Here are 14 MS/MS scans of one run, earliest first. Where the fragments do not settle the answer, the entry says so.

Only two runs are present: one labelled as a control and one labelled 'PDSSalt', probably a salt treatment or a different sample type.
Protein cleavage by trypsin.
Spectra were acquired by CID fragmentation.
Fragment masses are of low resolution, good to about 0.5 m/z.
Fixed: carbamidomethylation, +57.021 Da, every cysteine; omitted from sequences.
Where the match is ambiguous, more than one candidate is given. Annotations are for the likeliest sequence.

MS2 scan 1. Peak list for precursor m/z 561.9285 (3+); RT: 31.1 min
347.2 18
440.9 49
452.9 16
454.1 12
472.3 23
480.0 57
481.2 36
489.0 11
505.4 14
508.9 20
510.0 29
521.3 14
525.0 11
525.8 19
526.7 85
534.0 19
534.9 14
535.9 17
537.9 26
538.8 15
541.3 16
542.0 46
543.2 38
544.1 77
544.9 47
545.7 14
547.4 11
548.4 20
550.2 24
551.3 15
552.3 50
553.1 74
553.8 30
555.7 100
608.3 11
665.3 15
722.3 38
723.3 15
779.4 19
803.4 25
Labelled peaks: y6 at 608.3 | y7 at 665.3 | y8 at 722.3 | y9 at 779.4 | y10^2+ at 440.9 | y11^2+ at 505.4 | b7 at 803.4 | b8^2+ at 452.9 | b10^2+ at 510.0 | precursor-H2O^3+ at 555.7 | y8 13C at 723.3
Candidate: AKDEVMETGGGGDFAAK picked at isotope +1 (confidence 99%)
PTMs: none; Formula: C70H111N19O27S; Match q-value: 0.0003; Measured neutral mass: 1682.764 Da (M+1 peak)

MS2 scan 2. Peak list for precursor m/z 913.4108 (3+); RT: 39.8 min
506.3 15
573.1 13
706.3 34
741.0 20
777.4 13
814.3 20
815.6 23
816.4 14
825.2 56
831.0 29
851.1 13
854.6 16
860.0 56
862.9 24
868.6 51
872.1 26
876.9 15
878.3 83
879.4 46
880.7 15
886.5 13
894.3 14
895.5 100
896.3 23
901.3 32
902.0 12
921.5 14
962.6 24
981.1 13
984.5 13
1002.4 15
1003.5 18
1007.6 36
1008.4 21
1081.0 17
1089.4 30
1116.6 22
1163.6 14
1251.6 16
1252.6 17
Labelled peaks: y4 at 506.3 | y6 at 706.3 | y7 at 777.4 | y8 at 878.3 | y15^2+ at 825.2 | y16^2+ at 868.6 | y18^2+ at 962.6 | b9 at 814.3 | b10 at 901.3 | b11 at 1002.4 | b12 at 1089.4 | b20^2+ at 981.1 | b22^2+ at 1081.0 | b23^2+ at 1116.6 | b19-H2O^2+ at 921.5 | b21-H2O^2+ at 1007.6 | y8 13C at 879.4
Candidate: AAPAEDGTTSTSPETNETVTAEAETEK picked at isotope +1 (confidence 90%)
PTMs: none; Formula: C110H177N29O52; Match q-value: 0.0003; Measured neutral mass: 2737.211 Da (M+1 peak)

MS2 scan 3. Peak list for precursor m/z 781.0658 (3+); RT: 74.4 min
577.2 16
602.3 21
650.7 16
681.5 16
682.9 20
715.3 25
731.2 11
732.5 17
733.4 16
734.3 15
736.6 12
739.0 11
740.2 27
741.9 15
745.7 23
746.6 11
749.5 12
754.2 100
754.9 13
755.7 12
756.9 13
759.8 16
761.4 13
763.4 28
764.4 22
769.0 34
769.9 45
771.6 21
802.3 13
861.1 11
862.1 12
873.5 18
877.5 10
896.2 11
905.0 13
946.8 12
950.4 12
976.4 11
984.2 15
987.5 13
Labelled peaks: y5 at 602.3 | y6 at 715.3 | y7 at 802.3 | y8 at 873.5 | b14^2+ at 769.9 | y15^2+ or b16-H2O^2+ at 861.1
Candidate: YNAALSYTNQDLIASLNLNNK picked at isotope +1 (confidence 90%)
PTMs: none; Formula: C102H162N28O35; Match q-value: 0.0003; Measured neutral mass: 2340.176 Da (M+1 peak)

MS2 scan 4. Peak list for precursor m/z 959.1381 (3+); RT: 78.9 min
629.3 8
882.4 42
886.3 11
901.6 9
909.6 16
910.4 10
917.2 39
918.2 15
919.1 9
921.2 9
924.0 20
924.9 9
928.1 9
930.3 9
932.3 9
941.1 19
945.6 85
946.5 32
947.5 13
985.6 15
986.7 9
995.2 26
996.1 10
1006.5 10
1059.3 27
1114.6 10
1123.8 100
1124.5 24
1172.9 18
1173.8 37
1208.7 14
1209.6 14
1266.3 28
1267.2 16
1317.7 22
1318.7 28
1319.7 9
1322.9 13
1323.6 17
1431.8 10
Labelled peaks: y17^2+ at 917.2 | y18^2+ at 945.6 | y19^2+ at 995.2 | y20^2+ at 1059.3 | y21^2+ at 1123.8 | y23^2+ at 1208.7 | y24^2+ at 1266.3 | y25^2+ at 1322.9 | y25^3+ at 882.4 | b6 at 629.3 | b8 at 886.3 | b9 at 985.6 | b19^2+ at 1006.5 | b9 13C at 986.7
Candidate: MVLDAVEQVGGIYLVTADHGNAEDMVK picked at isotope +1 (confidence 90%)
PTMs: none; Formula: C124H200N32O42S2; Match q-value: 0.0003; Measured neutral mass: 2874.392 Da (M+1 peak)

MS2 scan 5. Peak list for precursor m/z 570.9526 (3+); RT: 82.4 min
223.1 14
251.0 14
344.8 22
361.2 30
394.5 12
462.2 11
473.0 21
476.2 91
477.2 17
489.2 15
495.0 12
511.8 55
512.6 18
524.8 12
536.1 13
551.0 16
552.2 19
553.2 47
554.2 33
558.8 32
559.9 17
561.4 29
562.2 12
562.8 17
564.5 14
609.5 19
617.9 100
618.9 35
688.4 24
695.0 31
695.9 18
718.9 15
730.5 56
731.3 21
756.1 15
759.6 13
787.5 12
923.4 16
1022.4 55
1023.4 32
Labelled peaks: y3 at 361.2 | y4 at 476.2 | y6 at 688.4 | y6^2+ at 344.8 | y7 at 787.5 | y7^2+ at 394.5 | y12^2+ at 695.0 | y13^2+ at 730.5 | b2 at 251.0 | b8 at 923.4 | b8^2+ at 462.2 | b9 at 1022.4 | b9^2+ at 511.8 | b11^2+ at 617.9 | b13^2+ at 718.9 | a2 at 223.1 | y4 13C at 477.2 | b9 13C at 1023.4
Candidate: SYAPEM(+15.99)VEVLVDSVR picked at isotope +1 (confidence 90%)
PTMs: oxidation on M6; Formula: C74H120N18O26S; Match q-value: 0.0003; Measured neutral mass: 1709.836 Da (M+1 peak)

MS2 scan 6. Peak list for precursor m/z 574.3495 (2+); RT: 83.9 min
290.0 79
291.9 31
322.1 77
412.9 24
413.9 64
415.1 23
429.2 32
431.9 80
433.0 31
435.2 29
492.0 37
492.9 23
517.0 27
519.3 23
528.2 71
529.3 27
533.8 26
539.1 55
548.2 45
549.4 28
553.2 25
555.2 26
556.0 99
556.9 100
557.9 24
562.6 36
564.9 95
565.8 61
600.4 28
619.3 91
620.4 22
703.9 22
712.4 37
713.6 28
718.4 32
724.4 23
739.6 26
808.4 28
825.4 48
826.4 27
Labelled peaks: y2 at 322.1 | y3 at 435.2 | y4 at 548.2 | y5 at 619.3 | y6 at 718.4 | b4 at 429.2 | b5 at 528.2 | b7 at 712.4 | b8 at 825.4 | precursor-H2O^2+ at 564.9 | b5 13C at 529.3 | y5 13C at 620.4 | b8 13C at 826.4
Candidate: ISDLVALLFR picked at isotope +1 (confidence 99%)
PTMs: none; Formula: C54H91N13O14; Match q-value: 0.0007; Measured neutral mass: 1146.684 Da (M+1 peak)

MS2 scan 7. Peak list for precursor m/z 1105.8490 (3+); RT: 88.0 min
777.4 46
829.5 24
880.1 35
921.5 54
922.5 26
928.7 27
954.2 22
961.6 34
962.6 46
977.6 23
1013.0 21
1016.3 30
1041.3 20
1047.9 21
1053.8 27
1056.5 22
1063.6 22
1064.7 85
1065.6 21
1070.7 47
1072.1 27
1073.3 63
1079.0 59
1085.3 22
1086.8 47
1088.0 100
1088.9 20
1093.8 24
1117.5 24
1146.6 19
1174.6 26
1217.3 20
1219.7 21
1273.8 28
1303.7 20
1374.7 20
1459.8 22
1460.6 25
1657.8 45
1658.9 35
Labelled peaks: y7 at 777.4 | y9 at 921.5 | y11 at 1117.5 | y12 at 1174.6 | y17^2+ at 928.7 | y23^2+ at 1219.7 | b14 at 1459.8 | y9 13C at 922.5 | b14 13C at 1460.6
Candidate: NQMGETTDGGLLEIFQQDYGPVGSPSFEAAR picked at isotope +1 (confidence 60%); else none of these (confidence 40%)
Measured neutral mass: 3314.525 Da (M+1 peak)

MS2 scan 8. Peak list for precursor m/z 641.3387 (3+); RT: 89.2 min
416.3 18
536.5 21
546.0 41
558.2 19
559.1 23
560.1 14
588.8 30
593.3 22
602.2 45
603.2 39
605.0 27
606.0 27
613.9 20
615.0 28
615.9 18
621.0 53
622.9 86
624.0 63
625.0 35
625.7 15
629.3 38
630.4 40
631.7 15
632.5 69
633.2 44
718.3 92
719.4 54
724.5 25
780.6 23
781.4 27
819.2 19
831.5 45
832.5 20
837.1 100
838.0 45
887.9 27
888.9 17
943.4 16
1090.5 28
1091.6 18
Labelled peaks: y6 at 718.3 | y7 at 831.5 | y7^2+ at 416.3 | y13^2+ at 780.6 | y14^2+ at 837.1 | b8 at 943.4 | b9 at 1090.5 | b9^2+ at 546.0 | b10^2+ at 602.2 | b12^2+ at 724.5 | b10-H2O^2+ at 593.3 | b15^2+ or y15^2+ at 887.9 | y6 13C at 719.4 | y7 13C at 832.5 | b9 13C at 1091.6
Candidate: FTLTHVDEFIDELLTK picked at isotope +1 (confidence 99%)
PTMs: none; Formula: C89H137N19O28; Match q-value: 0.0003; Measured neutral mass: 1920.994 Da (M+1 peak)

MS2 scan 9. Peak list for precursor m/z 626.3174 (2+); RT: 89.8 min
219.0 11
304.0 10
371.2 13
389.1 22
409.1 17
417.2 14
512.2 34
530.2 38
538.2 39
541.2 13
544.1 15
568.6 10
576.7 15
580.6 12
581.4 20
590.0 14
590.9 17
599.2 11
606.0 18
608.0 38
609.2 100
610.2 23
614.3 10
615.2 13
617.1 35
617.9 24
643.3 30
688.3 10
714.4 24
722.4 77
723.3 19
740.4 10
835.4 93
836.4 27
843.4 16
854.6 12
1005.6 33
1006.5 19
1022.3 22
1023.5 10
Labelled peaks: y3 at 409.1 | y4 at 538.2 | y5 at 609.2 | y6 at 722.4 | y7 at 835.4 | y9 at 1005.6 | b3 at 304.0 | b4 at 417.2 | b5 at 530.2 | b6 at 643.3 | b7 at 714.4 | b8 at 843.4 | b5-H2O at 512.2 | a2 at 219.0 | a4 at 389.1 | precursor-H2O^2+ at 617.1 | y5 13C at 610.2 | y6 13C at 723.3 | y7 13C at 836.4 | y9 13C at 1006.5
Candidate: N(+0.98)MGLLLAEFDK (confidence 99%)
PTMs: deamidation on N1; Formula: C56H90N12O18S; Precursor mass error: -1.1 ppm; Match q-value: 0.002; Measured neutral mass: 1250.620 Da

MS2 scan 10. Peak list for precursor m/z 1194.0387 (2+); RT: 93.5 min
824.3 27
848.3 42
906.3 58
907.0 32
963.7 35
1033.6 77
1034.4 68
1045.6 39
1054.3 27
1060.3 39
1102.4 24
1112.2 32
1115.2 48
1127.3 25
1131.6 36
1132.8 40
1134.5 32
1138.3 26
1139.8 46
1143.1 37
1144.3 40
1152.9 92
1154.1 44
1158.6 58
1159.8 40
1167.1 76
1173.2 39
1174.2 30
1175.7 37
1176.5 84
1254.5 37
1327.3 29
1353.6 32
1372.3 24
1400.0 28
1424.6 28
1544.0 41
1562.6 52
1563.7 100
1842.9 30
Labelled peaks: y7 at 848.3 | y9 at 1033.6 | y10 at 1132.8 | y13 at 1562.6 | y18^2+ at 1054.3 | y19^2+ at 1112.2 | b7 at 824.3 | b10 at 1254.5 | b11 at 1353.6 | b12 at 1424.6
Candidate: YDLDDSDPFWVANSWSPFPK picked at isotope +1 (confidence 90%)
PTMs: none; Formula: C113H148N24O34; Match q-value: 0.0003; Measured neutral mass: 2386.063 Da (M+1 peak)

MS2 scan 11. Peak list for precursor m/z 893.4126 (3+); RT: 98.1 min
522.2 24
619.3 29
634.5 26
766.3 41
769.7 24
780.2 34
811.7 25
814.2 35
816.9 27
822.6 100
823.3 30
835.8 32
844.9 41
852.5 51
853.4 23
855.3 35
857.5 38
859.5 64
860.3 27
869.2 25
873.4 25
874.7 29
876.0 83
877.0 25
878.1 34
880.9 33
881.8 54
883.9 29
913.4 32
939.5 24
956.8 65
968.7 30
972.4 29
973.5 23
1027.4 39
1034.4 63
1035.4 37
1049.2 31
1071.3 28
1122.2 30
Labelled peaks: y5 at 619.3 | y6 at 766.3 | y7 at 913.4 | y8 at 1027.4 | y13^2+ at 822.6 | y15^2+ at 968.7 | b9 at 1034.4 | b13^2+ at 769.7 | b16^2+ at 956.8 | b14-H2O^2+ at 816.9 | b9 13C at 1035.4
Candidate: EVGLDDIYEPQDYLNFFCLGNR picked at isotope +1 (confidence 90%)
PTMs: only the fixed ones; Formula: C120H173N29O39S; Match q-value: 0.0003; Measured neutral mass: 2677.216 Da (M+1 peak)

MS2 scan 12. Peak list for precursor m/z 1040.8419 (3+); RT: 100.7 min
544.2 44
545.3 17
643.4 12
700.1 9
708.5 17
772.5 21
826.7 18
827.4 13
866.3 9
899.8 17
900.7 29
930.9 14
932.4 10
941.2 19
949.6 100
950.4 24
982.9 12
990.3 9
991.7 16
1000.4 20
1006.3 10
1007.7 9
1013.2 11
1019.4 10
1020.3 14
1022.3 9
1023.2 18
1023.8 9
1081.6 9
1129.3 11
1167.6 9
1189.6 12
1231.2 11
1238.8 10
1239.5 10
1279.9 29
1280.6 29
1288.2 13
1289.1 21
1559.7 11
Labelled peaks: y5 at 544.2 | y6 at 643.4 | y13^2+ at 708.5 | y14^2+ at 772.5 | y17^2+ at 930.9 | y20^2+ at 1081.6 | b24^2+ at 1238.8 | b25^2+ at 1288.2 | y5 13C at 545.3
Candidate: ESLAEAVSAVTSILGM(+15.99)QPCEGTEVVPSNAR picked at isotope +2 (confidence 60%); else none of these (confidence 40%)
Measured neutral mass: 3119.504 Da (M+2 peak)

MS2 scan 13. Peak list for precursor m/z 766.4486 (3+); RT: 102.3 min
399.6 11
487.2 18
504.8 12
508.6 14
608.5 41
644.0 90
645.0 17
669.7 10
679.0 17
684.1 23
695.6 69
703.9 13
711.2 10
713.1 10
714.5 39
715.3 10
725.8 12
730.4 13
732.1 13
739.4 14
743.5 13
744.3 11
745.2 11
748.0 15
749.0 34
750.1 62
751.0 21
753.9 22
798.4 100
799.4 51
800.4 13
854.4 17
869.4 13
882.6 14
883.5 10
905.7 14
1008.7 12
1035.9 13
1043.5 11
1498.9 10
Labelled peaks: y5 at 487.2 | y8 at 798.4 | y8^2+ at 399.6 | y9 at 869.4 | b7 at 730.4 | b12^2+ at 679.0 | b13^2+ at 714.5 | b14 at 1498.9 | b14^2+ at 750.1 | b17^2+ at 905.7 | y8 13C at 799.4
Candidate: LVPPPLLWLVVEAAPDVPATAK picked at isotope +1 (confidence 60%); else none of these (confidence 40%)
Measured neutral mass: 2296.324 Da (M+1 peak)

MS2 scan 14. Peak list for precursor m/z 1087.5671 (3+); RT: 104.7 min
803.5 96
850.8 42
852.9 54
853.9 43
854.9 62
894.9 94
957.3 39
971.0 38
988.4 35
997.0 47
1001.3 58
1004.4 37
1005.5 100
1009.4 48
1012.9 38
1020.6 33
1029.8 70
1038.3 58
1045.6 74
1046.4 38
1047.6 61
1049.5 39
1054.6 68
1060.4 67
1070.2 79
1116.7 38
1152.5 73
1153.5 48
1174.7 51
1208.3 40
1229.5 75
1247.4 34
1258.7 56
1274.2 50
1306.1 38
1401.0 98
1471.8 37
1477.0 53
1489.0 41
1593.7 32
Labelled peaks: y10 at 1152.5 | y13 at 1471.8 | y23^2+ at 1229.5 | y26^2+ at 1401.0 | b7 at 803.5 | b14 at 1489.0 | b17^2+ at 894.9 | b20^2+ at 1054.6 | y10 13C at 1153.5
Candidate: FVNVPFVIADATTLTQAGYVGEDVESILYK picked at isotope +1 (confidence 60%); else none of these (confidence 40%)
Measured neutral mass: 3259.679 Da (M+1 peak)